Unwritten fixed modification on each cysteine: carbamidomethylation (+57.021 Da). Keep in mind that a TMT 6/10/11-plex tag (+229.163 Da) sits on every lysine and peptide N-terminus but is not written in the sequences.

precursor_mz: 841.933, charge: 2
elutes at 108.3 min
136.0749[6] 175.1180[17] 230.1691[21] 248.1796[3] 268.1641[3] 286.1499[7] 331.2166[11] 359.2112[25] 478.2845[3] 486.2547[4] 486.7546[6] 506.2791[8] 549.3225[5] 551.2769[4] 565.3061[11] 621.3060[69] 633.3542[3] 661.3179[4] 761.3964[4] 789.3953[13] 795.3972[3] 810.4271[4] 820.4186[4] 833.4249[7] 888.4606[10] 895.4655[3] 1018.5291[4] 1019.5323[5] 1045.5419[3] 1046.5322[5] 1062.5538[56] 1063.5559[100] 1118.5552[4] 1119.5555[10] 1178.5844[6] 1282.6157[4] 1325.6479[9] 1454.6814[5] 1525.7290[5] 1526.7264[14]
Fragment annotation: y1 +R 175.1180; y4 +YVQ 565.3061; y6 +TE 795.3972; y9 +PAV 1062.5538; b1 +E 359.2112; b2 +F 506.2791; b3 +D 621.3060; b5 +PA 789.3953; b6 +V 888.4606; b8 +TE 1118.5552; y2-NH3 286.1499; a1 331.2166; a2 478.2845; a5 761.3964; int(PAV) 268.1641; int(PAVTEY) 661.3179; imm. Y 136.0749; tag ion 230.1691
What it could be:
1. EFDPAVTEYVQR - near certain
Modified residues: only the fixed ones | Molecular formula: C73[13C]4H116N17[15N]O24 | Calculated mass: 1681.8514 Da | Bond coverage: 7 of 11 | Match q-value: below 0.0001 | From protein: Fructose-1,6-bisphosphatase 1 (FBP1, A0ABI7WF20) | Location: 219-230 | Neutral mass: 1681.851 Da

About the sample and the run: Organism(s): Felis catus. Conditions of this sample: material: kidney cortex. Protease for the digest: trypsin. Acquired on Orbitrap Fusion Lumos.